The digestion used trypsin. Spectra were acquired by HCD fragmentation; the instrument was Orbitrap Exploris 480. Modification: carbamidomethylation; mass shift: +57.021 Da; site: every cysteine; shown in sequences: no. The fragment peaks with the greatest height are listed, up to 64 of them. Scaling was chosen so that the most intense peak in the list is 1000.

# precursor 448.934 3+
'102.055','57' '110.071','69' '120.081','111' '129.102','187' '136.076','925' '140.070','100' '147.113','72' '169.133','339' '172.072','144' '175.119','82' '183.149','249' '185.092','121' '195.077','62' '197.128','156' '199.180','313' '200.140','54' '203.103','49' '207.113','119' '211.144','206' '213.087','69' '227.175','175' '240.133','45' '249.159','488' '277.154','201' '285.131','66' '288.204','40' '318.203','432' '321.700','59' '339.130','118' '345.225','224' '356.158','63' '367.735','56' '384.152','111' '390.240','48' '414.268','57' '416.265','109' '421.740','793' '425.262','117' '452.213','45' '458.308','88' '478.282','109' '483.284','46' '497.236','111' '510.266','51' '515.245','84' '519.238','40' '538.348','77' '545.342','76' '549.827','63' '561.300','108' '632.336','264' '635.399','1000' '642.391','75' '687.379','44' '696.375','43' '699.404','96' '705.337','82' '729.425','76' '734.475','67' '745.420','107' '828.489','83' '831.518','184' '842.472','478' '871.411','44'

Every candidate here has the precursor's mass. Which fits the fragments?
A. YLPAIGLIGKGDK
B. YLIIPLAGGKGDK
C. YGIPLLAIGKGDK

YLIIPLAGGKGDK, candidate B. A count of matched b and y ions gives 2 for A, 9 for B and 1 for C.

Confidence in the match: 99%
Fragment ions:
- y1-H2O, 129.102
- Y immonium, 136.076
- y1, 147.113
- a2, 249.159
- b2, 277.154
- b3, 390.240
- y9^2, 421.740
- y10^2, 478.282
- y6, 561.300
- y7, 632.336
- y8, 745.420
- y9, 842.472
Probable co-eluting peptide: AYFHVSPSIGIR/3 at m/z 449.58, with y1 175.119, y2 288.204, y3 345.225, y4 458.308, b4 519.238, y5 545.342, y6 642.391, b6 705.337, y7 729.425, y8 828.489